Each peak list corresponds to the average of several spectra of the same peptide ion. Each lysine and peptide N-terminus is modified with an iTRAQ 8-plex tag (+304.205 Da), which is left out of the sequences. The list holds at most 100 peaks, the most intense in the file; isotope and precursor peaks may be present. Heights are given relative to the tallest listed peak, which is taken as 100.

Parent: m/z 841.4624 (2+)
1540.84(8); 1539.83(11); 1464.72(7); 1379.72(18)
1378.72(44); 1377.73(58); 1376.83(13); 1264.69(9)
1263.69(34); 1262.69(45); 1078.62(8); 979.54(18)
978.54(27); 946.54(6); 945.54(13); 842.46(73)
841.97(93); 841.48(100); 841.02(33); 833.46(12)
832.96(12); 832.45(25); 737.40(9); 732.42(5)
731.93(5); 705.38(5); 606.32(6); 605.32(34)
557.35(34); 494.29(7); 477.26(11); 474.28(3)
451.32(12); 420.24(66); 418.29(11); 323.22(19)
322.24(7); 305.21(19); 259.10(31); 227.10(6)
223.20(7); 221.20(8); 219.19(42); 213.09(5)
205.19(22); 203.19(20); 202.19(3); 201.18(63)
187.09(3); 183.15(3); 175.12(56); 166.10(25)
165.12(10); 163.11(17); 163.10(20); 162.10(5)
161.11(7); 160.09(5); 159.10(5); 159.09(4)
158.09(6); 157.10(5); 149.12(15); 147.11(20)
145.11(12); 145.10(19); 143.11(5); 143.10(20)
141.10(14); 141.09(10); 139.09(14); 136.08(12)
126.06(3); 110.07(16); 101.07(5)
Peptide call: DGQVGAIFNTVTR (very high)
Chemical formula: C66[13C]7H120N21[15N]O23
Calculated monoisotopic mass: 1680.9102 Da
Species: Escherichia coli
Annotated peaks:
101.07 → immonium Q
158.09 → y1-NH3
175.12 → y1
305.21 → intact tag
420.24 → b1
477.26 → b2
605.32 → b3
606.32 → b3+i
737.40 → y6
832.45 → b6
833.46 → b6+i
841.48 → p^2
841.97 → p^2+i
842.46 → p^2+2i
945.54 → b7
946.54 → b7+i
978.54 → y9
979.54 → y9+i
1262.69 → y12
1263.69 → y12+i
1264.69 → y12+2i

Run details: This one is from Escherichia coli. Peptide fragmentation: HCD.